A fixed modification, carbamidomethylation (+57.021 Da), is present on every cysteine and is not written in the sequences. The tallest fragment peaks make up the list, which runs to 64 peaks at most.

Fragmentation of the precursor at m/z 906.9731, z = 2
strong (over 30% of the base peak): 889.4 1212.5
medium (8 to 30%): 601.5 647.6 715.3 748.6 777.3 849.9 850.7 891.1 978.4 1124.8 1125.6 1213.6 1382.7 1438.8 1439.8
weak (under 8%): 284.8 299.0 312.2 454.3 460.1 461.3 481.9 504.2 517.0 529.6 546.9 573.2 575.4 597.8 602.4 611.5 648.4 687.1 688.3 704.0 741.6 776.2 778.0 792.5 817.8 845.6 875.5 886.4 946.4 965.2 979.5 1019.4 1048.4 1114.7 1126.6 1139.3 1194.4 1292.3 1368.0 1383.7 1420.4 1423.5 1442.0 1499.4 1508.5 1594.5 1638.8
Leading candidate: LFIGGLSFETTE[Methyl]ESLR 70% / LFIGGLSFETTEE[Methyl]SLR 15%
The site of the modification is ambiguous.
From protein: Heterogeneous nuclear ribonucleoproteins A2/B1 (HNRNPA2B1, P22626) | Protein positions: 23-38 | Precursor neutral mass: 1811.932 Da
Identified fragments for the leading candidate: 504.2 y4+, 601.5 b6+, 602.4 b6+ isotope, 647.6 y5+, 748.6 y6+, 777.3 y14++, 850.7 y15++, 978.4 y8+, 979.5 y8+ isotope, 1125.6 y9+, 1126.6 y9+ isotope, 1212.5 y10+, 1213.6 y10+ isotope, 1382.7 y12+, 1383.7 y12+ isotope, 1438.8 b13+, 1439.8 y13+, 1638.8 b15+

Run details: Sample: Homo sapiens. The sample: strain: MCF-7; material: cells; extract: immunoprecipitate, in-gel trypsin digest. Protein cleavage by trypsin. Expect fragment mass errors of up to 0.5 m/z.